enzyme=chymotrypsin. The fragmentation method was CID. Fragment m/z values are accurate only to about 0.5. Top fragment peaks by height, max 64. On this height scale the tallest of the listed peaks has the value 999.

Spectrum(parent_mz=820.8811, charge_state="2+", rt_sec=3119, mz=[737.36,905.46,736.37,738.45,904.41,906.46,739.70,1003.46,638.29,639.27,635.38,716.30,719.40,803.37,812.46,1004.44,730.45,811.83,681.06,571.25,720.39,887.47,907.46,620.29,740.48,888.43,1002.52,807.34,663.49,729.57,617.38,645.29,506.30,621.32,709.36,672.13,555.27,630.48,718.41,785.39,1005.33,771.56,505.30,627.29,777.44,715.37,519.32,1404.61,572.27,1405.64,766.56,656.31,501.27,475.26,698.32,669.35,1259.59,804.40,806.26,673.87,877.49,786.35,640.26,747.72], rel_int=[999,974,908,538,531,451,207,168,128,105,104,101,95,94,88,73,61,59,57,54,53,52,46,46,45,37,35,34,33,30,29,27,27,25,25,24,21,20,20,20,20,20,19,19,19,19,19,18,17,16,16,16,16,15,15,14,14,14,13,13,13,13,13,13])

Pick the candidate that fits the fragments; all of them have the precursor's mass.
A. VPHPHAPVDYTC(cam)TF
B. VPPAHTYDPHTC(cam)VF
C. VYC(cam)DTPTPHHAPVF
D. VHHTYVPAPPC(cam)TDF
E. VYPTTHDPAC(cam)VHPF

D.

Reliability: high, 99%
Annotation: 620.29 = b5-H2O, 638.29 = b5, 639.27 = y5, 640.26 = y5 iso1, 709.36 = a6, 718.41 = y6-H2O, 719.40 = b6-H2O, 736.37 = y6, 737.36 = b6, 738.45 = b6 iso1, 807.34 = y7, 887.47 = b8-H2O, 888.43 = b8-H2O iso1, 904.41 = y8, 905.46 = b8, 906.46 = b8 iso1, 1002.52 = b9, 1003.46 = y9, 1004.44 = y9 iso1, 1259.59 = b11